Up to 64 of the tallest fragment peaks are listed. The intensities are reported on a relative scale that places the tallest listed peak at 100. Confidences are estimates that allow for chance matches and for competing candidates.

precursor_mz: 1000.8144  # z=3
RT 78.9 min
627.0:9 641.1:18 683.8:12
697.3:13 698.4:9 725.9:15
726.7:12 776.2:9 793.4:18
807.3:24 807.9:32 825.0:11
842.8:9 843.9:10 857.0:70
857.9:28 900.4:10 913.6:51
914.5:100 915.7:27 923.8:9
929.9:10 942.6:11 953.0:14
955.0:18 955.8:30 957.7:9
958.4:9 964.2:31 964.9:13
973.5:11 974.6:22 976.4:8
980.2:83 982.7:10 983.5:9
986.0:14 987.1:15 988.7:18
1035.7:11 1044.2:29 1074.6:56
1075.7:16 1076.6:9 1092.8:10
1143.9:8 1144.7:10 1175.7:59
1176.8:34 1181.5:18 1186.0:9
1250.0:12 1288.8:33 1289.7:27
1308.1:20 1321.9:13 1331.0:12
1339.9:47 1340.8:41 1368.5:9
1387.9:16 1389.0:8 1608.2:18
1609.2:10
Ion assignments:
* 914.5 = y9
* 1074.6 = y10 +C(cam)
* 1175.7 = y11 +T
* 1288.8 = y12 +L
* 1387.9 = y13 +V
* 776.2 = y14^2+ +Y
* 929.9 = y17^2+ +HLG
* 1339.9 = y23^2+
* 958.4 = y24^3+ +H(cam)
* 900.4 = b7
* 641.1 = b10^2+ +NEH
* 725.9 = b12^2+ +LG
* 807.3 = b13^2+ +Y
* 857.0 = b14^2+ +V
* 913.6 = b15^2+ +L
* 964.2 = b16^2+ +T
* 1044.2 = b17^2+ +C(cam)
* 1092.8 = b18^2+ +P
* 1250.0 = b21^2+ +SNL
* 955.0 = b16-H2O^2+
* 697.3 = b11^2+ or b6-NH3
* 1075.7 = y10 13C
* 1176.8 = y11 13C
* 1289.7 = y12 13C
* 1389.0 = y13 13C
Proposed peptide: AGH(cam)PFM(ox)WNEHLGYVLTC(cam)PSNLGTGLR - tentative, 50% or (cam)-AGHPFM(ox)WNEHLGYVLTC(cam)PSNLGTGLR - doubtful, 15%
These differ only in where the modification sits.

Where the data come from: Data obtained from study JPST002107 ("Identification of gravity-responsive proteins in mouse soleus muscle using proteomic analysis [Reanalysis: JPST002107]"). organism=Mus musculus. Digestion protease: trypsin. Fragmentation by CID; spectra measured on LTQ Orbitrap Elite. Expect fragment mass errors of up to 0.5 m/z.